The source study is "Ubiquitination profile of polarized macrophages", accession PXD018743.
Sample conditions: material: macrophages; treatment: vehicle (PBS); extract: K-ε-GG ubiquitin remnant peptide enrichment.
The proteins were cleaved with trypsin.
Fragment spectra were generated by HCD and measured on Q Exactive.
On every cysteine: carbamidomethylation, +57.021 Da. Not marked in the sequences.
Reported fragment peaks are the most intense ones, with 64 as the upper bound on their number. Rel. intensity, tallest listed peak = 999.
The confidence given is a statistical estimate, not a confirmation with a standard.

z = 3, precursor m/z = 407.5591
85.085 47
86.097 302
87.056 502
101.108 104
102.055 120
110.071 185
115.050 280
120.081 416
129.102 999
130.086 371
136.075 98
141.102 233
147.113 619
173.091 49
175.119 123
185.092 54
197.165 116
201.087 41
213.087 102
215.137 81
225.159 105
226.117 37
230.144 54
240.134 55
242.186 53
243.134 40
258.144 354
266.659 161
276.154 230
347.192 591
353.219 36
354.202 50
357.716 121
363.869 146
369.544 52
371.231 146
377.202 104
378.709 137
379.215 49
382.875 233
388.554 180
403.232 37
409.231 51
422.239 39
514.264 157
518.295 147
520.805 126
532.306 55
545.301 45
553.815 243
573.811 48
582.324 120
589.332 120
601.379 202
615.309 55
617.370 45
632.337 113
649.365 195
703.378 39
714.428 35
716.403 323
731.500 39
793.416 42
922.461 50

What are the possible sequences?
1. KLEFNK(+114.04)AEK (0.99)

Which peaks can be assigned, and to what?
  147.113 y1
  276.154 y2
  347.192 y3
  589.332 y4
  703.378 y5
  242.186 b2
  371.231 b3
  518.295 b4
  632.337 b5
  129.102 y1-H2O
  130.086 y1-NH3
  258.144 y2-H2O
  225.159 b2-NH3
  353.219 b3-H2O
  354.202 b3-NH3
  615.309 b5-NH3
  101.108 a1
  86.097 imm L/I
  87.056 imm N
  102.055 imm E
  120.081 imm F

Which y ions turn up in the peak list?
y1, y2, y3, y4 and y5.

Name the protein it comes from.
Intermediate conductance calcium-activated potassium channel protein 4 (Kcnn4, O89109), residues 286 to 294.